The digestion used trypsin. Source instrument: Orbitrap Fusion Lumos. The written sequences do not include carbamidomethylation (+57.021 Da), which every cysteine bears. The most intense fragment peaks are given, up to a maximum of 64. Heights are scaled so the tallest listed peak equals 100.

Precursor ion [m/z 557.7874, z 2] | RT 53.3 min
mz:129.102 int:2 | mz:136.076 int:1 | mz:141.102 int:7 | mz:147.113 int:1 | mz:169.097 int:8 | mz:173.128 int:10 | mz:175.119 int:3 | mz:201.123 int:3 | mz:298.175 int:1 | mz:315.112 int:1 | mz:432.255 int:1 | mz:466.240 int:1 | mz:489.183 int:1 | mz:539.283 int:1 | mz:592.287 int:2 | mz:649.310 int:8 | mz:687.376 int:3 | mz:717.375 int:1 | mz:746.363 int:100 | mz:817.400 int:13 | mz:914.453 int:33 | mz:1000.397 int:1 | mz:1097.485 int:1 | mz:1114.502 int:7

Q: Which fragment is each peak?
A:
175.12: y1
432.26: y4
592.29: y5
649.31: y6
746.36: y7
817.40: y8
914.45: y9
201.12: b2
298.18: b3
173.13: a2
141.10: internal-PA-28
169.10: internal-PA
315.11: internal-PGC

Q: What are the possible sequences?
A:
  SLPAPGCISGR - 99%

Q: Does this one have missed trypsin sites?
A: None present.

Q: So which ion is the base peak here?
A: m/z 746.363 = y7; the last 7 residues (PGCISGR), charge 1+.

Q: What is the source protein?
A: Uncharacterized protein (g.37845, A0A1B6EKL5, Cuerna arida), residues 189 to 199.